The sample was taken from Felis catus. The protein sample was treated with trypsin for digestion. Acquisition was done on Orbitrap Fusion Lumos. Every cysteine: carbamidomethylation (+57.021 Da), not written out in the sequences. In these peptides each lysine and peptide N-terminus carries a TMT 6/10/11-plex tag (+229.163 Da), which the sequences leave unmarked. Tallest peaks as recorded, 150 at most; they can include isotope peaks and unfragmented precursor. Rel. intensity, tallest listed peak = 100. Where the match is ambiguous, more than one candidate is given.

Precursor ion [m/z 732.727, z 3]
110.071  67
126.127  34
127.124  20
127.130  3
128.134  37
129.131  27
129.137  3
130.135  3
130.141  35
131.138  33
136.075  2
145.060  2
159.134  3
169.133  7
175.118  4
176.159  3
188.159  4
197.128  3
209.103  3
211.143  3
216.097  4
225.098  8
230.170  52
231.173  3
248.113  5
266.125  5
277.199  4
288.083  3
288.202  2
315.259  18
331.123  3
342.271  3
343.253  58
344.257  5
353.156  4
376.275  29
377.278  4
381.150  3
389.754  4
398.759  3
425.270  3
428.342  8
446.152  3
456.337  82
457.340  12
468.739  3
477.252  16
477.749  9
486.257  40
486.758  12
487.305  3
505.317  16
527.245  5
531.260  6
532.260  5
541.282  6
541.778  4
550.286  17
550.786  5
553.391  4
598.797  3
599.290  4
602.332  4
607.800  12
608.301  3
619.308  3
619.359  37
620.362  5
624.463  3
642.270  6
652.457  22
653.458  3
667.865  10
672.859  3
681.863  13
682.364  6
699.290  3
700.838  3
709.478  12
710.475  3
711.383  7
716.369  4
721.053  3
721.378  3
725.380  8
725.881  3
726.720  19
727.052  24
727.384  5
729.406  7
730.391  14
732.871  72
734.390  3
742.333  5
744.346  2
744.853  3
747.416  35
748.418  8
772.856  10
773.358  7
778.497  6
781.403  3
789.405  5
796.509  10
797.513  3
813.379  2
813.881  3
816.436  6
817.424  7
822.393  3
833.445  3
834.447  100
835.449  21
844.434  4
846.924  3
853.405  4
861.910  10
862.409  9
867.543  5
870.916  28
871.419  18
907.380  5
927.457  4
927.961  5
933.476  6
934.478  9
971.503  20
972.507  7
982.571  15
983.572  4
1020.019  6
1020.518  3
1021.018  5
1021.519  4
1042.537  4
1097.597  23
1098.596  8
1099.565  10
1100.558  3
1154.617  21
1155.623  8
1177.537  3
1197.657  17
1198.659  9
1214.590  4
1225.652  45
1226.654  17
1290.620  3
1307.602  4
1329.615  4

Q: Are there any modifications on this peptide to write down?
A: No, none.

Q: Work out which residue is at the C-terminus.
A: Lysine, written K.

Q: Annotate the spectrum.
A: 834.447 y5+ | 456.337 b2+ | 110.071 imm. H | 343.253 b1+ | 230.170 tag ion | 1225.652 b11+ | 486.257 y6++ | 128.134 tag reporter | 619.359 y3+ | 130.141 tag reporter | 747.416 y4+ | 126.127 tag reporter | 131.138 tag reporter | 376.275 y1+ | 870.916 y15++ | 129.131 tag reporter | 727.052 precursor-H2O+++ iso1 | 1097.597 b9+ | 652.457 b4+ | 1154.617 b10+ | 835.449 y5+ iso1 | 971.503 y6+ | 127.124 tag reporter | 726.720 precursor-H2O+++ | 315.259 a1+ | 871.419 y15++ iso1 | 550.286 y8++ | 1226.654 b11+ iso1 | 1197.657 a11+ | 477.252 y6-H2O++ | 505.317 y2+ | 982.571 b8+ | 730.391 y4-NH3+ | 681.863 b12++ | 486.758 y6++ iso1 | 709.478 b5+ | 457.340 b2+ iso1 | 607.800 y9++ | 861.910 y15-H2O++ | 1099.565 y8+ | 772.856 y13++ | 796.509 b6+ | 1198.659 a11+ iso1 | 862.409 y15-H2O++ iso1 | 477.749 y6-H2O++ iso1 | 725.380 b13++ | 1098.596 b9+ iso1 | 225.098 int. HS | 748.418 y4+ iso1 | 428.342 a2+ | 1155.623 b10+ iso1 | 169.133 int. PV-CO | 773.358 y13++ iso1 | 729.406 y4-H2O+ | 972.507 y6+ iso1 | 817.424 y5-NH3+ | 541.282 y8-H2O++ | 682.364 b12++ iso1 | 778.497 b6-H2O+ | 816.436 y5-H2O+ | 527.245 int. PVGSAD | 789.405 b14++ | 620.362 y3+ iso1 | 927.961 y16++ iso1 | 344.257 b1+ iso1 | 266.125 int. GAH | 550.786 y8++ iso1 | 867.543 b7+ | 727.384 precursor-H2O+++ iso2 | 216.097 int. SQ | 353.156 int. HSQ | 927.457 y16++ | 983.572 b8+ iso1 | 716.369 b13-H2O++ | 1214.590 y9+ | 553.391 b3+ | 599.290 y9-NH3++ | 1329.615 y10+ | 377.278 y1+ iso1 | 602.332 y3-NH3+ | 1042.537 y7+ | 725.881 b13++ iso1 | 288.083 int. DDG | 672.859 b12-H2O++ | 130.135 tag reporter | 653.458 b4+ iso1 | 813.881 y14-NH3++ | 209.103 int. AH | 624.463 a4+ | 797.513 b6+ iso1 | 231.173 tag ion iso1 | 331.123 int. GSAD | 710.475 b5+ iso1 | 211.143 int. LP | 129.137 tag reporter | 197.128 int. PV | 700.838 y11++ | 381.150 int. DGAH | 127.130 tag reporter | 487.305 y2-H2O+ | 822.393 y14++ | 598.797 y9-H2O++ | 744.853 y12++ iso1 | 608.301 y9++ iso1 | 813.379 y14-H2O++ | 744.346 y12++ | 145.060 int. GS

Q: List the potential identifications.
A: LLPVGSADDGAHSQNEK
Match probability: 0.99
Next best: none found

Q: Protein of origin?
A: Cytosolic non-specific dipeptidase (CNDP2, A0ABI7X4T6), residues 434 to 450.

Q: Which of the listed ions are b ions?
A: b1, b2, b3, b4, b5, b6, b7, b8, b9, b10, b11, b12, b13 and b14.

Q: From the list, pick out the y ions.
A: y1, y2, y3, y4, y5, y6, y7, y8, y9, y10, y11, y12, y13, y14, y15 and y16.